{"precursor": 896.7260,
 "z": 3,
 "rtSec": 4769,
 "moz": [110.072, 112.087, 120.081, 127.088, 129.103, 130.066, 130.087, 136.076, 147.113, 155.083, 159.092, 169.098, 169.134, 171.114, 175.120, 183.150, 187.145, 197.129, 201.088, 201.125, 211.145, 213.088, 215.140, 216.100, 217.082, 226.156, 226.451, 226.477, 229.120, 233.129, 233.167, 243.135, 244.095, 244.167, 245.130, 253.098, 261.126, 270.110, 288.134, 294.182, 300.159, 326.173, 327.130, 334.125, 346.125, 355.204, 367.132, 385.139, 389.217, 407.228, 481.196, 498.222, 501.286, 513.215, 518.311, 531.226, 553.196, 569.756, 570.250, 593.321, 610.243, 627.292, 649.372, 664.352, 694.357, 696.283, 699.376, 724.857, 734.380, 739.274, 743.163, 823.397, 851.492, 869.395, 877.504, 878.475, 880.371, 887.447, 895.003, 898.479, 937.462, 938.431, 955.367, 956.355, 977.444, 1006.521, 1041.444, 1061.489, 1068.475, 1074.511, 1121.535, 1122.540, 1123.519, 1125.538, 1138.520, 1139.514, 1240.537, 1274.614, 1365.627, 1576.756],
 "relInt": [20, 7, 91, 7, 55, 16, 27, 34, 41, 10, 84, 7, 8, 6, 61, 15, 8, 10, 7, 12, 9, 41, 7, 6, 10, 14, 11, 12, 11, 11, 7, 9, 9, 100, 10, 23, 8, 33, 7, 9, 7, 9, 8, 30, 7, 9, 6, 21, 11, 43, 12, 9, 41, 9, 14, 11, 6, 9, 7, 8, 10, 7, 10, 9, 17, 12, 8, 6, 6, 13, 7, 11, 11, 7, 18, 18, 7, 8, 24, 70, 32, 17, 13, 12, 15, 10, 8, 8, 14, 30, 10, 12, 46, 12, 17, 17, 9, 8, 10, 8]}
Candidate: WM[+15.9949]FEESEIDGPDIWNETWYPK
Confidence in the match: near certain, 99%
Next best: none
Modified residues: oxidation on M2
Elemental formula: C125H166N26O39S
Monoisotopic mass: 2687.1526 Da
Explained intensity: 43%
Bonds covered: 12 of 20
Observed mass: 2687.156 Da
Stretches of unproven order: W1-M2, S6-E7, I8-G10, P11-I13, W14-N15, T17-W18
Assignments: {"244.167": "y2", "120.081": "immonium F", "159.092": "immonium W", "129.103": "y1-H2O", "1123.519": "y8", "407.228": "y3", "147.113": "y1", "136.076": "immonium Y", "270.110": "DGP internal", "334.125": "b2", "130.087": "y1-NH3", "385.139": "DGPD internal", "694.357": "y5", "226.156": "y2-H2O", "955.367": "b7", "739.274": "b5", "481.196": "b3", "531.226": "WNET internal", "823.397": "y6", "389.217": "y3-H2O", "610.243": "b4", "326.173": "PDI internal", "346.125": "EES internal", "724.857": "y11²⁺", "553.196": "M[+15.9949]FEE internal"}

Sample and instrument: The peptides result from digestion with trypsin. The technique used to fragment the peptides was HCD.